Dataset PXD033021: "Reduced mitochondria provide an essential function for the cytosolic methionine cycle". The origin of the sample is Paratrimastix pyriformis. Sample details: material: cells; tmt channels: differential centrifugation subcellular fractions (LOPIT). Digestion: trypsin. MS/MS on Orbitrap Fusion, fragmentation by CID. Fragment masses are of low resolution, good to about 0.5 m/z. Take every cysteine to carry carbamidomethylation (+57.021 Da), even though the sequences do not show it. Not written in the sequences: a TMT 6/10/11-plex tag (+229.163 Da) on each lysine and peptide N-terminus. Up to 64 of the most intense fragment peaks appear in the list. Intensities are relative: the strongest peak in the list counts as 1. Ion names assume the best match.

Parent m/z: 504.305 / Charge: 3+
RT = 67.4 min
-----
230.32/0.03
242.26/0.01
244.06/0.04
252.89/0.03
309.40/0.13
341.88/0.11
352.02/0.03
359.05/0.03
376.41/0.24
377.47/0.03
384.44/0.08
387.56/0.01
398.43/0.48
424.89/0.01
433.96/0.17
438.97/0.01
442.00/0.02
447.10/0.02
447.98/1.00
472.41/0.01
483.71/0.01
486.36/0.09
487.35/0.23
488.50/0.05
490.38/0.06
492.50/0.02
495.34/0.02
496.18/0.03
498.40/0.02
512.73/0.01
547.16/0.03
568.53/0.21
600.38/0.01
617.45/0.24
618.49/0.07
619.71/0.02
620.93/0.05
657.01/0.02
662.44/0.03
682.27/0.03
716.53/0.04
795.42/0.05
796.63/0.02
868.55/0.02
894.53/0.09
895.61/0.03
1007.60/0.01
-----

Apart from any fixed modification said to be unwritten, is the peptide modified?
None.

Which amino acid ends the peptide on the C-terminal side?
Lysine, i.e. K.

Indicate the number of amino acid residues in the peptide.
Its length is 9 residues.

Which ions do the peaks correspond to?
376.41 y1
252.89 y2^2
617.45 y3
309.40 y3^2
716.53 y4
496.18 b2
682.27 b4
341.88 b4^2
795.42 b5
398.43 b5^2
894.53 b6
447.98 b6^2
1007.60 b7
568.53 b8^2
486.36 y2-H2O
487.35 y2-NH3
498.40 precursor-H2O^3
377.47 y1+i
488.50 y2-NH3+i
618.49 y3+i
895.61 b6+i

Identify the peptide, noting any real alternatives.
EHADIVIQK
ID confidence: confident, 99%

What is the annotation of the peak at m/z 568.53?
m/z 568.53 = b8^2; the first 8 residues (EHADIVIQ), charge 2+.

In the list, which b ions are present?
b2, b4, b5, b6, b7 and b8.

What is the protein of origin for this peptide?
Uridine kinase (PAPYR_1120, A0ABQ8UTL6), residues 229 to 237.

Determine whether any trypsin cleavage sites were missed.
No.